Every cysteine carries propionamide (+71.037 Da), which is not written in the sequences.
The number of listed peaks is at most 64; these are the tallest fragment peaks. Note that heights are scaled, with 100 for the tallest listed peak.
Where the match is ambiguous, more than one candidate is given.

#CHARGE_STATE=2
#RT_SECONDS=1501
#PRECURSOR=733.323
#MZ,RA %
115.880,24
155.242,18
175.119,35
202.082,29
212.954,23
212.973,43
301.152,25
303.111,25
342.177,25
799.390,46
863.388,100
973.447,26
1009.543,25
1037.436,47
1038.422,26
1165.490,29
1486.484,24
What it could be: {"NSVQCPESM[Oxidation]EVR": "fairly confident, 90%"}
Monoisotopic mass: 1464.6337 Da; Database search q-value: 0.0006; From protein: Lipopolysaccharide-responsive and beige-like anchor protein (LRBA, A0A3Q1MGD3); Protein positions: 829-840; Species: Bos taurus; Neutral mass: 1464.631 Da
Peak identities: y1 at 175.12, b2 at 202.08, b3 at 301.15, QC internal at 303.11, y7-CH4SO at 799.39, y7 at 863.39, y8 at 1037.44, y9 at 1165.49

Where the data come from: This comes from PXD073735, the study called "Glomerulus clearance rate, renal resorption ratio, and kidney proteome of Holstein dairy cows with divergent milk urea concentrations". organism=Bos taurus. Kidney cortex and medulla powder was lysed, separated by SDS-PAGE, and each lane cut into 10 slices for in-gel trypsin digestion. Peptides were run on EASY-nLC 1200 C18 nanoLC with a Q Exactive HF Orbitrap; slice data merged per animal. Experimental condition: strain: German Holstein; material: kidney cortex and medulla; medium: total mixed ration, 15% crude protein. Enzymatic digestion was performed using trypsin. Acquired on Q Exactive HF.